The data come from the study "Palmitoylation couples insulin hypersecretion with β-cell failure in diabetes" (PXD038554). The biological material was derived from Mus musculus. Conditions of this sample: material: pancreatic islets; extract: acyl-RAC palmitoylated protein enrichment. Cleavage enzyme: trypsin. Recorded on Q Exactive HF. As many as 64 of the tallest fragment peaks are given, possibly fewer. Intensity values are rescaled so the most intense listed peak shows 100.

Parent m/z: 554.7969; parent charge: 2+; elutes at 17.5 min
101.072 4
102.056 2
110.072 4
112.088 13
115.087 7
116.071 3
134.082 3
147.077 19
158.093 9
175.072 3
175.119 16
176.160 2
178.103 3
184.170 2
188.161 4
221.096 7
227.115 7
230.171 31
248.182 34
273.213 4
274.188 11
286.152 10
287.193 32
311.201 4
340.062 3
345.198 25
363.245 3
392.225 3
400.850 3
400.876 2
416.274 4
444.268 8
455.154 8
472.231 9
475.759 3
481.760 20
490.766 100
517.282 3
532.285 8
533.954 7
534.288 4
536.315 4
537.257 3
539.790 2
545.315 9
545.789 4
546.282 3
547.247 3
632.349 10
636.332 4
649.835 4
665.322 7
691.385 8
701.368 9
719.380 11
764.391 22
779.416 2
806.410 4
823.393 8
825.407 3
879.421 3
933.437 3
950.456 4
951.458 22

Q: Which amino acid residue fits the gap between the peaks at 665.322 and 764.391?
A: gap=99.069; residue=valine (V); residue mass=99.068

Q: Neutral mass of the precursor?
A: M = (m/z − 1.00728) × 2 = 1107.579 Da.

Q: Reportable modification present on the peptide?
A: Yes, the peptide is modified: a TMT 6/10/11-plex tag on the N-terminus.

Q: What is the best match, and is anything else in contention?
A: [+229.1629]-DVTSSSRQ (confidence 99%)

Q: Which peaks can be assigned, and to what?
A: [(147.077, "y1"), (665.322, "y6"), (764.391, "y7"), (345.198, "b1"), (444.268, "b2"), (545.315, "b3"), (632.349, "b4"), (719.380, "b5"), (806.410, "b6"), (481.760, "b7^2+"), (286.152, "y2-NH3"), (547.247, "y5-NH3"), (701.368, "b5-H2O"), (416.274, "a2"), (691.385, "a5"), (545.789, "precursor-H2O^2+"), (546.282, "precursor-NH3^2+"), (101.072, "imm(Q)"), (112.088, "imm(R-NH3)"), (230.171, "whole tag")]

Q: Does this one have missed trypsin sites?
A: missed=1; after R7.